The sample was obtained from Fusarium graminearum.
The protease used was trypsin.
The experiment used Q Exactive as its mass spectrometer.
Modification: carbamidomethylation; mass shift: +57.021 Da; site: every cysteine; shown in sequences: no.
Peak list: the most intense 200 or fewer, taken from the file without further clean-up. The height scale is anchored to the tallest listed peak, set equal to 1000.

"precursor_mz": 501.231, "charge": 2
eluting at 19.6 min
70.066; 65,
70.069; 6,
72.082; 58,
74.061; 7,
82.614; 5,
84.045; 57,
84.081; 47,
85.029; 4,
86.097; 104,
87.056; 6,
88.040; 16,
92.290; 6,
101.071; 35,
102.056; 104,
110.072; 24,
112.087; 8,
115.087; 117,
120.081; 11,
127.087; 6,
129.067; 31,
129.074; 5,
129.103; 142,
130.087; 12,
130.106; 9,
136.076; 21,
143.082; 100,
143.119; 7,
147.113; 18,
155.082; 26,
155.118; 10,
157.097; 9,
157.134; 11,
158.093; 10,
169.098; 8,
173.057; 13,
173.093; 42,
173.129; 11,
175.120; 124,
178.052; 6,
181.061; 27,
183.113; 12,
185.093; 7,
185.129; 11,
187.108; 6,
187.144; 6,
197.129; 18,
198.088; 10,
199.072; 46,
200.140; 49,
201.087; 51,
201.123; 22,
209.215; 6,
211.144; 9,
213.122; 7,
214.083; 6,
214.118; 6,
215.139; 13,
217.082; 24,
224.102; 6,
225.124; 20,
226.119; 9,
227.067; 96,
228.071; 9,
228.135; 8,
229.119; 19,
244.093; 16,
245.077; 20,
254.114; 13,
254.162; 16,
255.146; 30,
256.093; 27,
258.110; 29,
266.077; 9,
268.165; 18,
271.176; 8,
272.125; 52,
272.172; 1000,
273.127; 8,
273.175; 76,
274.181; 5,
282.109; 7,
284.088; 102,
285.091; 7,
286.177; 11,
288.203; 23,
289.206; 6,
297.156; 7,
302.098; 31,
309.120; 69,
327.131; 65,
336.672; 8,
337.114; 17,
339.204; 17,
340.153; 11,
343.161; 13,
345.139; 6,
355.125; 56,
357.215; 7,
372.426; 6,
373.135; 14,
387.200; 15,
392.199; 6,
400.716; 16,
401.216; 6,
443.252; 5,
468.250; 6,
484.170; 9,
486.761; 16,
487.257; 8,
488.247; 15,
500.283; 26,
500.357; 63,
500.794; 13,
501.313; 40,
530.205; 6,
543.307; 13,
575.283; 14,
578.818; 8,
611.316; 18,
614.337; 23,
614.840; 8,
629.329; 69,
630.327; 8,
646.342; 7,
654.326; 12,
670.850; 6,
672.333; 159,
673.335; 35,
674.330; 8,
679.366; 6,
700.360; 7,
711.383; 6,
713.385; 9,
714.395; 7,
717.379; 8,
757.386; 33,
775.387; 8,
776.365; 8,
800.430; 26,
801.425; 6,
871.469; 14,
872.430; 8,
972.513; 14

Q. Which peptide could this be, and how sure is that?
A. EDGAELDPR
Probability: 99%
Also possible: none

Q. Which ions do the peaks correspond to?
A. 175.120 [y1] | 272.172 [y2] | 387.200 [y3] | 629.329 [y5] | 700.360 [y6] | 757.386 [y7] | 245.077 [b2] | 302.098 [b3] | 373.135 [b4] | 158.093 [y1-NH3] | 254.162 [y2-H2O] | 255.146 [y2-NH3] | 611.316 [y5-H2O] | 227.067 [b2-H2O] | 284.088 [b3-H2O] | 355.125 [b4-H2O] | 484.170 [b5-H2O] | 102.056 [a1] | 217.082 [a2] | 345.139 [a4] | 101.071 [GA-CO internal] | 129.067 [GA internal] | 173.057 [DG internal] | 173.093 [AE-CO internal] | 201.087 [AE internal] | 201.123 [LD-CO internal] | 229.119 [LD internal] | 244.093 [DGA internal] | 258.110 [GAE internal] | 70.066 [imm. P] | 84.045 [imm. E-H2O] | 86.097 [imm. L/I] | 88.040 [imm. D] | 112.087 [imm. R-NH3] | 228.071 [b2-H2O 13C] | 273.175 [y2 13C] | 274.181 [y2 13C2] | 285.091 [b3-H2O 13C] | 630.327 [y5 13C]

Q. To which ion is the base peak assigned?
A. For m/z 272.172, the assignment is y2: the last 2 residues (PR), charge 1+.

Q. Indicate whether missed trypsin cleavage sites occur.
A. Missed cleavages: none.